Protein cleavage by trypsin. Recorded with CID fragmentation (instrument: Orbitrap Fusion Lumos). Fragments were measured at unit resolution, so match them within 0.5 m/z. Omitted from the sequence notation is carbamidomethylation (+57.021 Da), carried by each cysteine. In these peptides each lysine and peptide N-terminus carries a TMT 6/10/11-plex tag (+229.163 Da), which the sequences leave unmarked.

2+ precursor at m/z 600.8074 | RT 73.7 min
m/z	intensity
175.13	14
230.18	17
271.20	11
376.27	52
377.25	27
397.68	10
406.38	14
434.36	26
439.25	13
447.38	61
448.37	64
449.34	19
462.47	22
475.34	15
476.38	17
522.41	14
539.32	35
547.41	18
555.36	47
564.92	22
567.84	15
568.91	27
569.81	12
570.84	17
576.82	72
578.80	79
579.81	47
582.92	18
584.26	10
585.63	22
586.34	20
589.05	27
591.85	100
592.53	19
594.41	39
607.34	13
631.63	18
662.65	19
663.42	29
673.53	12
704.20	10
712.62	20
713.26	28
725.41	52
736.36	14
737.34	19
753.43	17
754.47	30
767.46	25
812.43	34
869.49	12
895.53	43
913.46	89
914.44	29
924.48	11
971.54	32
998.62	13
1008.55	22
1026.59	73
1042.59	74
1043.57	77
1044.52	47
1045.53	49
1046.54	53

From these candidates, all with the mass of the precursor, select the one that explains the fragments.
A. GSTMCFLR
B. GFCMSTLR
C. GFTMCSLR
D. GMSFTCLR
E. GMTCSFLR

The answer is GFCMSTLR, option B. Matched fragment ions of the b and y series: 5 for A, 10 for B, 6 for C, 6 for D and 5 for E.

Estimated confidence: 0.99
Explained peaks:
y1	175.13
y2-17	271.20
a2	406.38
b2	434.36
y4	476.38
p-18^2	591.85
b3	594.41
y5	607.34
b4	725.41
y6	767.46
b5	812.43
b6	913.46
y7	914.44
b7-18	1008.55
b7	1026.59